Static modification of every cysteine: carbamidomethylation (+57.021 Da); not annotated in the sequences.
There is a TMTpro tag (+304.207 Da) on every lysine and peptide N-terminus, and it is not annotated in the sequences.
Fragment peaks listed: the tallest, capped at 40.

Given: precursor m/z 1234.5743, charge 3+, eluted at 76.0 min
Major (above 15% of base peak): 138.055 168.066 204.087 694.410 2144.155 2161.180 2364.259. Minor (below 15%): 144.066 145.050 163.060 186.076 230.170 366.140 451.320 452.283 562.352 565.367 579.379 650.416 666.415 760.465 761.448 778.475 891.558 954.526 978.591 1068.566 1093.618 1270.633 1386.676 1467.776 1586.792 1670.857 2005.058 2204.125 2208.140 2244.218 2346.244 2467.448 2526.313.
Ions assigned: 451.320 = y1 +K, 579.379 = y2 +Q, 650.416 = y3 +A, 778.475 = y4 +Q, 891.558 = y5 +I, 978.591 = y6 +S, 1093.618 = y7 +D, 1467.776 = y10 +PYN, 452.283 = b1 +F, 565.367 = b2 +L, 694.410 = b3 +E, 954.526 = b5 +PY, 1068.566 = b6 +N, 1270.633 = b8 +DS, 562.352 = y2-NH3, 760.465 = y4-H2O, 761.448 = y4-NH3, 666.415 = a3, 138.055 = ox HexNAc fragment, 144.066 = ox HexNAc fragment, 168.066 = ox HexNAc-2H2O, 186.076 = ox HexNAc-H2O, 204.087 = ox HexNAc, 366.140 = ox HexHexNAc, 2161.180 = Y0, 2364.259 = Y1
Candidate sequences: {"FLEPYN(HexNAc2Hex7)DSIQAQK": "90%"}
Elemental formula: C144[13C]14H251N21[15N]4O74 | Intensity explained: 81% | Cleavages seen: 11 of 12 | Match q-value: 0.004 | Protein: Sodium/potassium-transporting ATPase subunit beta-2 (Atp1b2, P13638) | Position in protein: 113-125 | Organism: Rattus norvegicus | Residues whose order the peaks leave open: P4-Y5

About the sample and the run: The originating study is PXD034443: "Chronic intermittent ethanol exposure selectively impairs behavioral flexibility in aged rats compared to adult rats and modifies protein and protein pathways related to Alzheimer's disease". The sample under study is from Rattus norvegicus. Recorded for this sample: material: hippocampus; time: young adult (8 weeks old at start); tmt mix: ethanol gavage and water gavage rats; fraction: 2. Cleavage enzyme: trypsin. Which instrument? Q Exactive HF.